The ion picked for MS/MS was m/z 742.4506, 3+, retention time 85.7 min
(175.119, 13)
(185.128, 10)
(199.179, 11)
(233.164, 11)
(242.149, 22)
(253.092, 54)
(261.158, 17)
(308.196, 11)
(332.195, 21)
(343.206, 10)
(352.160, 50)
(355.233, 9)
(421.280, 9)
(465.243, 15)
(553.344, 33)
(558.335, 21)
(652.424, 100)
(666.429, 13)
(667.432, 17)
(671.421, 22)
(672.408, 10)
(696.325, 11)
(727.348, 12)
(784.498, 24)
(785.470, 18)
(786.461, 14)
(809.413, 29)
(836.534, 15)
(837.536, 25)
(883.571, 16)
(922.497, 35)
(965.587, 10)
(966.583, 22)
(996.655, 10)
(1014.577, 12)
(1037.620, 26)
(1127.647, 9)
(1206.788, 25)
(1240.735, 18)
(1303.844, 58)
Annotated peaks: 175.119 (y1 +R); 343.206 (y3 +PA); 558.335 (y5 +SK); 671.421 (y6 +L); 784.498 (y7 +L); 883.571 (y8 +V); 996.655 (y9 +L); 1206.788 (y11 +PL); 1303.844 (y12 +P); 652.424 (y12²⁺); 837.536 (y16²⁺); 253.092 (b2 +DH); 352.160 (b3 +V); 465.243 (b4 +L); 696.325 (b7 +SSG); 809.413 (b8 +I); 922.497 (b9 +L); 308.196 (int. LPP); 421.280 (int. ILPP)
Candidate: DHVLSSGILPPLLVLLSKPAR
Match probability: 99%
Share of listed intensity explained: 62%
Backbone bonds with an ion: 15 of 20
From protein: Importin subunit alpha (100115840, A0A7M7G5U8)
Protein's organism: Nasonia vitripennis
Neutral mass: 2224.330 Da

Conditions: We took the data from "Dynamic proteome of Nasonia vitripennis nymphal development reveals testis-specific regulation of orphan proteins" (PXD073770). The analysed material came from Nasonia vitripennis. The digest was prepared with trypsin. Measurements were performed with Q Exactive HF as the instrument.